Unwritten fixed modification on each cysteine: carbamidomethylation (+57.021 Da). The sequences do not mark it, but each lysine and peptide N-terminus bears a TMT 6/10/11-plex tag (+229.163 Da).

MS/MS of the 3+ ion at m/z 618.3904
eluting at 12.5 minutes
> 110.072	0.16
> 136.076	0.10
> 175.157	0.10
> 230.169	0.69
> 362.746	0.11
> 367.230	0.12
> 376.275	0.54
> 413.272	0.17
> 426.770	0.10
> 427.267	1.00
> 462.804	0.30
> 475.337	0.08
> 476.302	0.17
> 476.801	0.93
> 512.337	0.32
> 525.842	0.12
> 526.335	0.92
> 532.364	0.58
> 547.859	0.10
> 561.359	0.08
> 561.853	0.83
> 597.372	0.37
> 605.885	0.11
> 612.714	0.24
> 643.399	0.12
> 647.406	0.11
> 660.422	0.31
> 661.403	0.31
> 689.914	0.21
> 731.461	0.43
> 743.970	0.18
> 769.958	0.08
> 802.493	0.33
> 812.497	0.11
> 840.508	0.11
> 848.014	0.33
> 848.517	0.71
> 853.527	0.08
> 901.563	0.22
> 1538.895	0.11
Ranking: {"HKEVVAAQGVK": "firm"}
Formula: C75[13C]12H148N19[15N]3O21; Monoisotopic mass: 1852.1503 Da; Precursor mass error: -0.5 ppm; Backbone bonds with an ion: 10 of 10; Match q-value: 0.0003; Organism: Gallus gallus; Residues whose order the peaks leave open: none
Ion assignments:
ion	m/z
b3^2	427.27
b4^2	476.80
b5^2	526.34
b6^2	561.85
tag ion	230.17
y3	532.36
y1	376.28
y5	731.46
b7^2	597.37
y6	802.49
y4	660.42
b8^2	661.40
prec-NH3^3	612.71
y7	901.56
b9^2	689.91
y10^2	743.97
immonium H	110.07
y4-NH3	643.40
b1	367.23
b2^2	362.75
b3	853.53

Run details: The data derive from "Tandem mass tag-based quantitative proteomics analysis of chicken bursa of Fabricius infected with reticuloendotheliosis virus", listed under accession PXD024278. Sample origin: Gallus gallus. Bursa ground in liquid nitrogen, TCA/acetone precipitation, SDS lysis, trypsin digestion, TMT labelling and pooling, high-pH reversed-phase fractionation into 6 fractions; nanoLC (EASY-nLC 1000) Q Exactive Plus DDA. Sample details: strain: specific-pathogen-free chicken; material: bursa of Fabricius; fraction: 8. Proteins were proteolysed with trypsin. The spectra come from Q Exactive Plus, and fragmentation was by HCD.